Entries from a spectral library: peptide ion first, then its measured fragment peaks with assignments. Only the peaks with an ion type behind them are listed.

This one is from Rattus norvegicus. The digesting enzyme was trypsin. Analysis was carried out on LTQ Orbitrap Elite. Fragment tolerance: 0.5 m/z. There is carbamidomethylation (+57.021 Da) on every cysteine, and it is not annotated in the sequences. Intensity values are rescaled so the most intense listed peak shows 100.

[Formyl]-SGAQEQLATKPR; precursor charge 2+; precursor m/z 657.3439
- 244.0:17 "b(3)"
- 272.1:35 "y(2)"
- 354.2:10 "b(4)-H2O"
- 372.1:8 "b(4)"
- 400.2:29 "y(3)"
- 471.9:5 "y(8)²⁺"
- 483.2:11 "b(5)-H2O"
- 501.3:80 "y(4) or b(5)"
- 527.0:25 "y(9)-H2O²⁺"
- 535.8:13 "y(9)²⁺"
- 554.4:5 "y(5)-H2O"
- 572.4:100 "y(5)"
- 573.3:9 "y(5) isotope"
- 600.0:8 "y(11)²⁺"
- 611.2:12 "b(6)-H2O"
- 629.3:14 "b(6)"
- 685.5:60 "y(6)"
- 686.4:8 "y(6) isotope"
- 724.3:8 "b(7)-H2O"
- 742.3:43 "b(7)"
- 743.3:4 "b(7) isotope"
- 795.5:11 "y(7)-H2O"
- 796.5:14 "y(7)-NH3"
- 813.5:74 "y(7)"
- 814.5:9 "y(7) isotope"
- 914.4:4 "b(9)"
- 924.5:6 "y(8)-H2O"
- 925.5:6 "y(8)-NH3"
- 942.6:49 "y(8)"
- 943.5:4 "y(8) isotope"
- 1053.6:5 "y(9)-NH3"
- 1070.6:14 "y(9)"
Estimated probability: 0.85